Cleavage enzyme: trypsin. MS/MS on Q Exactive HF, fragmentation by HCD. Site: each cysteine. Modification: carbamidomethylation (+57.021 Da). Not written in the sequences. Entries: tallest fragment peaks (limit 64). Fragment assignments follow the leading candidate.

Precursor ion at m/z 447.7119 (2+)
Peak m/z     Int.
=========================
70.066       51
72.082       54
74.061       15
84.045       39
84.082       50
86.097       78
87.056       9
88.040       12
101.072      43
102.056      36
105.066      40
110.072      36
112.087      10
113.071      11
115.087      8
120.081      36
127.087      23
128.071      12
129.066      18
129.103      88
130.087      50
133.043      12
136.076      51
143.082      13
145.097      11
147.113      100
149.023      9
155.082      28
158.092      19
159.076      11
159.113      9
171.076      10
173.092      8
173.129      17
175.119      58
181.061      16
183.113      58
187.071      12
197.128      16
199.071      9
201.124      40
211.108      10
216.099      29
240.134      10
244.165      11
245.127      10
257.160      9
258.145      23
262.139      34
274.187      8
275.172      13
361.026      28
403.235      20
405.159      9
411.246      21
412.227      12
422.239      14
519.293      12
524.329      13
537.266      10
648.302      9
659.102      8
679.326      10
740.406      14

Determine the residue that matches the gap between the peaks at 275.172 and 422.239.
Here the gap is 147.067, a match for phenylalanine (F) with its residue mass of 147.068.

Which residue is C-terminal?
K, that is, lysine.

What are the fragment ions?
{"y1": 147.113, "y2": 275.172, "y3": 422.239, "y4": 519.293, "y5": 679.326, "b2": 216.099, "y1-H2O": 129.103, "y1-NH3": 130.087, "y2-H2O": 257.160, "y2-NH3": 258.145, "b2-NH3": 199.071, "int. CPF": 405.159, "imm(P)": 70.066, "imm(Q-NH3)": 84.045, "imm(K-NH3)": 84.082, "imm(Q)": 101.072, "imm(F)": 120.081, "imm(C(cam))": 133.043}

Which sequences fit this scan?
SQCPFQK
Confidence: almost certain, 99%
Other contenders: none in contention